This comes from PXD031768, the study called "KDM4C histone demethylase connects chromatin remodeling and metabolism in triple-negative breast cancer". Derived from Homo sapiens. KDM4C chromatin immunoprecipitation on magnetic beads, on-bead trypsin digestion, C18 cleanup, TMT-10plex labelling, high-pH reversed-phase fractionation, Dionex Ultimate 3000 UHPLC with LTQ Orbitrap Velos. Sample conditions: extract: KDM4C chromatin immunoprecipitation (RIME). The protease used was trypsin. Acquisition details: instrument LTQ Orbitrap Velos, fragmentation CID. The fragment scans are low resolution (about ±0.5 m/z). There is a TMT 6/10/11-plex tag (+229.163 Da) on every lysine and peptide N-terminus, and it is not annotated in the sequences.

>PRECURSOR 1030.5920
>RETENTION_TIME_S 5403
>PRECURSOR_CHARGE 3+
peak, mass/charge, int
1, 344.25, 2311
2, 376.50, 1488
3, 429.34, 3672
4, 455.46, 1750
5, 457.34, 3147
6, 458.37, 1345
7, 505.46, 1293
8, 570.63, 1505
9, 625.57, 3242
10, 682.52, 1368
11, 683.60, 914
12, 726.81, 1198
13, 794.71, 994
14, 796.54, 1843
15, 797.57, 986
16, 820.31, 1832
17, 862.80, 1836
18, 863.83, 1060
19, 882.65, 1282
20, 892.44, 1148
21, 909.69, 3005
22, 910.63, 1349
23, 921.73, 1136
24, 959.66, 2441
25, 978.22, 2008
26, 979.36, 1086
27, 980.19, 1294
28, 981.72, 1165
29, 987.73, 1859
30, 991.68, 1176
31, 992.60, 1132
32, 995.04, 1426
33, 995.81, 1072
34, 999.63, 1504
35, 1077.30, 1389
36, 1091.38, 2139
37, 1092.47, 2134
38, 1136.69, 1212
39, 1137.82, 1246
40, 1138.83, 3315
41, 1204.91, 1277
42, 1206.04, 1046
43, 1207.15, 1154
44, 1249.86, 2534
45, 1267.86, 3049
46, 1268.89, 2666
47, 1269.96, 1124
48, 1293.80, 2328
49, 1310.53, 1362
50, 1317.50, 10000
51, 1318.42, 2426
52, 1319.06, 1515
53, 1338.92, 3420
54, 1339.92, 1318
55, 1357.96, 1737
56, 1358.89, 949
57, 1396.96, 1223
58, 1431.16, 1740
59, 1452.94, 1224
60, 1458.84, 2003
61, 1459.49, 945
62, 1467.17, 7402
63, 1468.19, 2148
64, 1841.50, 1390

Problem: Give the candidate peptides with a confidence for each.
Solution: NLPQNLLNIFNQIAEFEKEK
Probability correct: 0.99
Other candidates: none

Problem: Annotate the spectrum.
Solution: b1 (344.25); y1 (376.50); a2 (429.34); b2 (457.34); y2 (505.46); b9++ (625.57); b4 (682.52); y8++ (726.81); b5 (796.54); b5 iso1 (797.57); b12++ (820.31); y3 (862.80); y3 iso1 (863.83); b6 (909.69); b6 iso1 (910.63); y4 (991.68); y14++ (1091.38); b8 (1136.69); y5 (1138.83); y16++ (1204.91); b9 (1249.86); y6 (1267.86); y18++ (1317.50); y7 (1338.92); y7 iso1 (1339.92); b19++ (1357.96); b10 (1396.96)

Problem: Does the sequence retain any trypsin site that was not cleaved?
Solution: n = 1; after K18.